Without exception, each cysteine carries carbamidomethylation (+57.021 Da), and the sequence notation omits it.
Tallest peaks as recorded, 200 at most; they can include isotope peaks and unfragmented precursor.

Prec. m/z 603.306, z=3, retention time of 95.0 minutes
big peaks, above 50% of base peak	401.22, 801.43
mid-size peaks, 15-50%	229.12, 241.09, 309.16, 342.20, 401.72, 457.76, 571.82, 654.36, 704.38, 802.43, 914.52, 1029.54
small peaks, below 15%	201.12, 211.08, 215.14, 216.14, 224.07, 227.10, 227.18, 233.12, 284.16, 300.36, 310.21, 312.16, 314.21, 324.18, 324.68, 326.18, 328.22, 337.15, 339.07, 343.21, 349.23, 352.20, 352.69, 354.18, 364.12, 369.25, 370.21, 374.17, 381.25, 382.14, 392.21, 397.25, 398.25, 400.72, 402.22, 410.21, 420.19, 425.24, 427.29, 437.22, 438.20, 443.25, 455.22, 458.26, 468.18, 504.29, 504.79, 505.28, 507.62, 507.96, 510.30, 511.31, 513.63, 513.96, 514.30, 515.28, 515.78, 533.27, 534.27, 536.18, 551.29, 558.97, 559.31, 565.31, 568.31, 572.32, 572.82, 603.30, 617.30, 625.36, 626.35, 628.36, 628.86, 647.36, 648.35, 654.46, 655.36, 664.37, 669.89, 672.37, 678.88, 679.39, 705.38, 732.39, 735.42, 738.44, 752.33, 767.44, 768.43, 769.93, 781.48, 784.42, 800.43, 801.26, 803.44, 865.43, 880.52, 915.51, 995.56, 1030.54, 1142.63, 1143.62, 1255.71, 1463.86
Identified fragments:
| m/z | ion |
|---|---|
| 801.43 | y7+ |
| 401.22 | y7++ |
| 1029.54 | y9+ |
| 802.43 | y7+ 13C |
| 241.09 | b3-H3PO4+ |
| 342.20 | internal LID |
| 457.76 | y8++ |
| 229.12 | internal ID |
| 571.82 | y10++ |
| 704.38 | y6+ |
| 401.72 | y7++ 13C |
| 914.52 | y8+ |
| 215.14 | internal LT |
| 324.18 | y5++ |
| 510.30 | y4+ |
| 1142.63 | y10+ |
| 1030.54 | y9+ 13C |
| 201.12 | internal SL |
| 628.36 | y11++ |
| 443.25 | internal TLID |
| 515.28 | y9++ |
| 572.32 | y10++ 13C |
| 678.88 | y12++ |
| 354.18 | b4-H3PO4+ |
| 381.25 | y3+ |
| 458.26 | y8++ 13C |
| 1143.62 | y10+ 13C |
| 339.07 | b3+ |
| 628.86 | y11++ 13C |
| 568.31 | b6-H3PO4+ |
| 647.36 | y5+ |
| 705.38 | y6+ 13C |
| 352.69 | y6++ |
| 227.18 | internal LI |
| 455.22 | b5-H3PO4+ |
| 402.22 | y7++ 13C2 |
| 803.44 | y7+ 13C2 |
| 324.68 | y5++ 13C |
| 515.78 | y9++ 13C |
| 1255.71 | y11+ |
| 343.21 | internal LID 13C |
| 769.93 | y14-H3PO4++ |
| 310.21 | internal LTL-H2O |
| 382.14 | internal S[+79.9663]LT |
| 328.22 | internal LTL |
| 572.82 | y10++ 13C2 |
| 364.12 | internal S[+79.9663]LT-H2O |
| 735.42 | y13++ |
Proposed peptide: GNS[+79.9663]LTLIDLPGHESLR[+6.0201] (secure, 99%)
Calculated mass: 1806.8973 Da
Matched intensity: 68%
Bonds covered: 11 of 15
Taxon: Homo sapiens
Order not shown by the fragments: G1-S3, S14-R16

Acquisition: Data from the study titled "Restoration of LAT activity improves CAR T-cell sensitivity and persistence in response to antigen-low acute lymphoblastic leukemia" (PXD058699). Species: Homo sapiens. The sample: strain: Jurkat (CD22BBz CAR clone) co-incubated with NALM6; material: cells; time: 15 min co-incubation; extract: phosphopeptides (TiO2 and Fe-NTA enrichment); fraction: high pH fraction 6. Protein digestion was performed with trypsin. The fragmentation method was HCD, and the measurements were made on Q Exactive HF-X.